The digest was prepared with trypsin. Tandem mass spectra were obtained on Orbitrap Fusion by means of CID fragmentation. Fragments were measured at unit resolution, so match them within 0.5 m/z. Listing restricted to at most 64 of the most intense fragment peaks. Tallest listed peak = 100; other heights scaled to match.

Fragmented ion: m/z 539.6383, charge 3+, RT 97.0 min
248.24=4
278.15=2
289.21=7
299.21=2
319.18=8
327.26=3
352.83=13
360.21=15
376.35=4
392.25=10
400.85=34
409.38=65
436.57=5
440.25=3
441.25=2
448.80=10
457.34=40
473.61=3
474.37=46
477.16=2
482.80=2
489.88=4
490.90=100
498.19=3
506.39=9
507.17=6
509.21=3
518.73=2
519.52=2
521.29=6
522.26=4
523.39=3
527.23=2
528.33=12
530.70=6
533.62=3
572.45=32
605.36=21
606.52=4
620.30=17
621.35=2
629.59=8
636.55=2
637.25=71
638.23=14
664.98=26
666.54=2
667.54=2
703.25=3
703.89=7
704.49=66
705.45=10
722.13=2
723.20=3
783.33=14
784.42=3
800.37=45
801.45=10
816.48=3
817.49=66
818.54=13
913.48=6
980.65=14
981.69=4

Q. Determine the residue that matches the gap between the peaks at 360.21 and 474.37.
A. The step is 114.16; asparagine (N) has residue mass 114.04 and matches it.

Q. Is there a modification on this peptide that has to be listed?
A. Yes, namely a TMT 6/10/11-plex tag on the N-terminus.

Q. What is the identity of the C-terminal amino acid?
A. Residue: arginine (R).

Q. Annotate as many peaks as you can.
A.
289.21,y2 +NR
360.21,y3 +A
474.37,y4 +N
637.25,y5 +Y
319.18,y5++
800.37,y6 +Y
400.85,y6++
913.48,y7 +L
457.34,y7++
506.39,b2 +[TMT6plex]-YL
605.36,b3 +V
704.49,b4 +V
352.83,b4++
817.49,b5 +L
409.38,b5++
980.65,b6 +Y
490.90,b6++
572.45,b7++ +Y
664.98,b9++ +NA
783.33,y6-NH3
620.30,y5-NH3 or b8-H2O++
606.52,b3 isotope
638.23,y5 isotope
705.45,b4 isotope
784.42,y6-NH3 isotope
801.45,y6 isotope
818.54,b5 isotope
981.69,b6 isotope

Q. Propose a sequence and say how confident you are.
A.
1) [TMT6plex]-YLVVLYYNANR (0.99)

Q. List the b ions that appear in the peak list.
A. b2, b3, b4, b5, b6, b7 and b9.

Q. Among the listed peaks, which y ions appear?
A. y2, y3, y4, y5, y6 and y7.

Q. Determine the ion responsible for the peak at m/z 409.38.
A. The peak at m/z 409.38 belongs to b5++, i.e. the first 5 residues (YLVVL), charge 2+.

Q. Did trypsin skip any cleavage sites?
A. No.